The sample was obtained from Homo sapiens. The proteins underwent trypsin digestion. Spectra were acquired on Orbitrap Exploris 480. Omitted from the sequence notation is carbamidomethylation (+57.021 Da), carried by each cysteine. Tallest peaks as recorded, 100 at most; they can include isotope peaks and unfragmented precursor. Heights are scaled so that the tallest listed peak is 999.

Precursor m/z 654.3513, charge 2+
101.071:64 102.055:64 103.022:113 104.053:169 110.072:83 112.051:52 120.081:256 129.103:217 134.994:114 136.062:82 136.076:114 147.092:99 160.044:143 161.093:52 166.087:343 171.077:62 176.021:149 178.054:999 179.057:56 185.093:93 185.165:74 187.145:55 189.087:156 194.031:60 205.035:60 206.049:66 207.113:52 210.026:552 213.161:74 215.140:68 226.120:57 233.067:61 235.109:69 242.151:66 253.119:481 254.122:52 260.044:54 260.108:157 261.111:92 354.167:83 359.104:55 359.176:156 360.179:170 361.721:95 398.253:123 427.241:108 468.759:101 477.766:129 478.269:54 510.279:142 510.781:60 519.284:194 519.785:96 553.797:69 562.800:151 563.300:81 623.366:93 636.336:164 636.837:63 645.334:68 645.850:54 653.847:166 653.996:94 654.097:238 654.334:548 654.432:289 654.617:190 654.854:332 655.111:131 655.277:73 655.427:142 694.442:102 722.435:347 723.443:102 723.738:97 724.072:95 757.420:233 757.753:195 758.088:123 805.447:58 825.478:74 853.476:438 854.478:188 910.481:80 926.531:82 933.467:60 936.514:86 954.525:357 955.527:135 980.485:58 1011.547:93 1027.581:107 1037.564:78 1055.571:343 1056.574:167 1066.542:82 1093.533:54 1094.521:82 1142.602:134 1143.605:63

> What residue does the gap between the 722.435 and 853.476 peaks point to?
That is a gap of 131.041, so it matches methionine (M) (residue mass 131.040).

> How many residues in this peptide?
It contains 11 residues.

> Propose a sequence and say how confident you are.
  IQRPQVMTTSF (prob. 99%)

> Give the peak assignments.
Imm-Q (101.071), Imm-M (104.053), Imm-F (120.081), y1 (166.087), y2-H2O (235.109), b2 (242.151), y2 (253.119), y2 isotope (254.122), y3 (354.167), internal QVM (359.176), b6 2+ (361.721), b3 (398.253), b7 2+ (427.241), b8-H2O 2+ (468.759), b8 2+ (477.766), b8 2+ isotope (478.269), internal QRPQ (510.279), b9-H2O 2+ (519.284), b9-H2O 2+ isotope (519.785), b10-H2O 2+ (562.800), b10-H2O 2+ isotope (563.300), b5 (623.366), precursor-H2O 2+ (645.334), a6 (694.442), b6 (722.435), b6 isotope (723.443), a7 (825.478), b7 (853.476), b7 isotope (854.478), a8 (926.531), b8-H2O (936.514), b8 (954.525), b8 isotope (955.527), a9 (1027.581), b9-H2O (1037.564), b9 (1055.571), b9 isotope (1056.574), y9 (1066.542), b10 (1142.602), b10 isotope (1143.605)